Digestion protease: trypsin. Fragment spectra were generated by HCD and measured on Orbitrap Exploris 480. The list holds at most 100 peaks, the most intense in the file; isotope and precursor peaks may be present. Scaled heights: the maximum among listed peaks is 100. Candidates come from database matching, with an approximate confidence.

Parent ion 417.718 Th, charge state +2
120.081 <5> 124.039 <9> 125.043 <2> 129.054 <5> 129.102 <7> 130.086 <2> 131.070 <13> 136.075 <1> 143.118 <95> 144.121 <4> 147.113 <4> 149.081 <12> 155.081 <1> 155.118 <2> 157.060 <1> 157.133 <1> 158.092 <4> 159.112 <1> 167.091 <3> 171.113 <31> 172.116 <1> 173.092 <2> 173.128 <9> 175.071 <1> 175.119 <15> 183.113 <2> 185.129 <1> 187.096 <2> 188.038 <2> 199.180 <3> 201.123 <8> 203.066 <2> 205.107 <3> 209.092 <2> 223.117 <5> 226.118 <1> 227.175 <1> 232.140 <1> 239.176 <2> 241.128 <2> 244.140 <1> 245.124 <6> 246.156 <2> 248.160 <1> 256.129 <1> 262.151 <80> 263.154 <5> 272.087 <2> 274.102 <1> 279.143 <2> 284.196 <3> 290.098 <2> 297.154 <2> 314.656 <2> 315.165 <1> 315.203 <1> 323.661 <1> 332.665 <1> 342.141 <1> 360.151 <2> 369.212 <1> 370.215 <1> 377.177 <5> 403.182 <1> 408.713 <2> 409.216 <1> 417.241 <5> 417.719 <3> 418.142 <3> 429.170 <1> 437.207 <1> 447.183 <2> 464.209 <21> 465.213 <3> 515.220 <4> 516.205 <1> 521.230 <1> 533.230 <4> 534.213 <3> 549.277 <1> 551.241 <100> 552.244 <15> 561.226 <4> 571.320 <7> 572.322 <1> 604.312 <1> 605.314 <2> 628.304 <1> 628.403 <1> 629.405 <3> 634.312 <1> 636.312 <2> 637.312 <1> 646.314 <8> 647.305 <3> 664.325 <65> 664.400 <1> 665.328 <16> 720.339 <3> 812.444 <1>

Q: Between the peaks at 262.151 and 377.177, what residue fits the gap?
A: The gap is 115.026, which matches aspartate (D), residue mass 115.027.

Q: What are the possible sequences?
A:
1) GLLSSDSR	99%

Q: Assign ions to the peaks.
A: a2 = 143.118; a2 iso1 = 144.121; internal-SS-H2O = 157.060; y1-NH3 = 158.092; b2 = 171.113; b2 iso1 = 172.116; internal-LS-CO = 173.128; internal-SS = 175.071; y1 = 175.119; internal-LS-H2O = 183.113; internal-LL-CO = 199.180; internal-LS = 201.123; internal-SD = 203.066; internal-LL = 227.175; y2-H2O = 244.140; y2-NH3 = 245.124; y2 = 262.151; y2 iso1 = 263.154; internal-SSD-H2O = 272.087; b3 = 284.196; internal-SSD = 290.098; y6-H2O^2 = 323.661; y6^2 = 332.665; y3-NH3 = 360.151; y3 = 377.177; internal-LSSD = 403.182; parent-H2O^2 = 408.713; parent-H2O^2 iso1 = 409.216; parent^2 = 417.719; y4-NH3 = 447.183; y4 = 464.209; y4 iso1 = 465.213; y5-H2O = 533.230; y5-NH3 = 534.213; y5 = 551.241; y5 iso1 = 552.244; y6-H2O = 646.314; y6 = 664.325; y6 iso1 = 665.328

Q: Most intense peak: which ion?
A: The identity of the m/z 551.241 peak is y5: the last 5 residues (SSDSR), charge 1+.

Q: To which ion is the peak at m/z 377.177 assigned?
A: m/z 377.177 is y3: the last 3 residues (DSR), charge 1+.

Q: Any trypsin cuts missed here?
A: No missed sites.